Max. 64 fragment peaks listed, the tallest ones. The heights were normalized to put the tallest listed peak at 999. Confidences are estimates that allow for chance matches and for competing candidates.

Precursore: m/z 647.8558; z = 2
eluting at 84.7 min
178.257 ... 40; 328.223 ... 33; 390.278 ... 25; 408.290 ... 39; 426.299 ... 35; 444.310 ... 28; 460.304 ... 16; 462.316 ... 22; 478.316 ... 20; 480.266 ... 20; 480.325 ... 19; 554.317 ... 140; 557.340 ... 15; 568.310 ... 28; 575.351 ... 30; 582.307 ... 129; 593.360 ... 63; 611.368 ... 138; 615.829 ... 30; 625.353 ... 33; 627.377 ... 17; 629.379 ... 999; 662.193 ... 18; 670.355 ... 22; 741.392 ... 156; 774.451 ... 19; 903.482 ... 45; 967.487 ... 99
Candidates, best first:
#1 QPFSPLAPEPVL, probability 90%
Modified residues: none
Monoisotopic mass: 1293.6969 Da
Organism: Homo sapiens
Precursor neutral mass: 1293.697 Da
Residues the ladder does not order: Q1-L6, P8-E9, P10-L12
Fragment assignments: 328.223 -> y3 | 554.317 -> y5 | 625.353 -> y6 | 670.355 -> b6 | 741.392 -> b7 | 967.487 -> b9

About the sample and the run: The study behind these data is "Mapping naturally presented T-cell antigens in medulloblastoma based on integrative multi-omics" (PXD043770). Sampled organism(s): Homo sapiens. Experimental condition: material: brain tumor tissue; clinical group: medulloblastoma; extract: HLA class I immunoprecipitation (W6/32). The spectra come from peptides that were not subjected to protease digestion. Spectra were recorded on Orbitrap Fusion Lumos using CID fragmentation.